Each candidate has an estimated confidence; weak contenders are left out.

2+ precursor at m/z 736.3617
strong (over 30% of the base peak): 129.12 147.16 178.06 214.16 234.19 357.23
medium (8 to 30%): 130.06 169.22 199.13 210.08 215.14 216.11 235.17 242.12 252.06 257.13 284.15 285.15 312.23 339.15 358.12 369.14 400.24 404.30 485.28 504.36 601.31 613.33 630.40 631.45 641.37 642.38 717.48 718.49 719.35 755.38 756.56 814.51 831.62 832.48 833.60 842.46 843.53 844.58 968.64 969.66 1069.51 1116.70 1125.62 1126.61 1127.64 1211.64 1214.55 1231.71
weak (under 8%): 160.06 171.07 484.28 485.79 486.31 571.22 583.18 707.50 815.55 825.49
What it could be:
  [+57.0215]-ALDFHNSPEGISK 65%
  other 35%
Observed mass: 1470.709 Da
Annotated peaks:
  147.16 y1+ +K
  234.19 y2+ +S
  404.30 y4+ +GI
  630.40 y6+ +PE
  717.48 y7+ +S
  968.64 y9+ +HN
  129.12 b1+ +[+57.0215]-A
  242.12 b2+ +L
  357.23 b3+ +D
  504.36 b4+ +F
  641.37 b5+ +H
  755.38 b6+ +N
  842.46 b7+ +S
  1125.62 b10+ +PEG
  339.15 b3-H2O+
  825.49 b7-NH3+
  214.16 a2+
  613.33 a5+ or y6-NH3+
  358.12 b3+ isotope
  969.66 y9+ isotope

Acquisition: Protease used: trypsin. These are HCD spectra. The fragment scans are low resolution (about ±0.5 m/z).